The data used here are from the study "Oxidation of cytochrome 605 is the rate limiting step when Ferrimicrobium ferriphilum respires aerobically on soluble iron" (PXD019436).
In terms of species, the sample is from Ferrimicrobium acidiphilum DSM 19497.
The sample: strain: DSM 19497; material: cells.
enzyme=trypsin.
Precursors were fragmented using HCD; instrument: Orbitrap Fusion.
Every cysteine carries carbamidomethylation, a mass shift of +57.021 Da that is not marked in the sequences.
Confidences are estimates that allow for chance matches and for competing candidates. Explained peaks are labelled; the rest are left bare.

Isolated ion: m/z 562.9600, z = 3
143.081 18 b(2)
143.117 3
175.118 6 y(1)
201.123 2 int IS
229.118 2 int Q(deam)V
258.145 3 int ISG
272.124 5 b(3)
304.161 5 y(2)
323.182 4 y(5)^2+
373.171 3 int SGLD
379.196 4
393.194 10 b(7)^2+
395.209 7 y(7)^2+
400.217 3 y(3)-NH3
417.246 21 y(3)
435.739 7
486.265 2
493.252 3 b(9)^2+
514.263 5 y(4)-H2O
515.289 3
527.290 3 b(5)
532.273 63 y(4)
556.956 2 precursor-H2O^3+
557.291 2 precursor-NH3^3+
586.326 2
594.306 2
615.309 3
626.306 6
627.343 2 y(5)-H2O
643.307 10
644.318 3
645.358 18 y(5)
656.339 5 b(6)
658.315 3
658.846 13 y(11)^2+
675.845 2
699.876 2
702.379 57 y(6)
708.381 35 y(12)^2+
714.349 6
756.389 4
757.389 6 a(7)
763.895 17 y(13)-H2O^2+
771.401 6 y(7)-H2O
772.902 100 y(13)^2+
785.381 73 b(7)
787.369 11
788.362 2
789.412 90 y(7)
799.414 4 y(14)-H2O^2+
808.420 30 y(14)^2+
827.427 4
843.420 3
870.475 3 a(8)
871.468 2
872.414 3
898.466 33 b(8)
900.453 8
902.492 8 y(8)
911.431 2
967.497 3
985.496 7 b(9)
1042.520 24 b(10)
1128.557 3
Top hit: AAQ(deam)VREEISGLDLER
Certainty: 0.99
Mods: deamidation on Q3 | Chemical formula: C70H119N21O27 | Calculated monoisotopic mass: 1685.8584 Da | Precursor mass error: -0.2 ppm | Matched intensity: 87% | Protein: Cell wall synthesis protein Wag31 (FEAC_18950, A0A0D8FTG4) | Organism: Ferrimicrobium acidiphilum | Precursor neutral mass: 1685.858 Da | Stretches of unproven order: none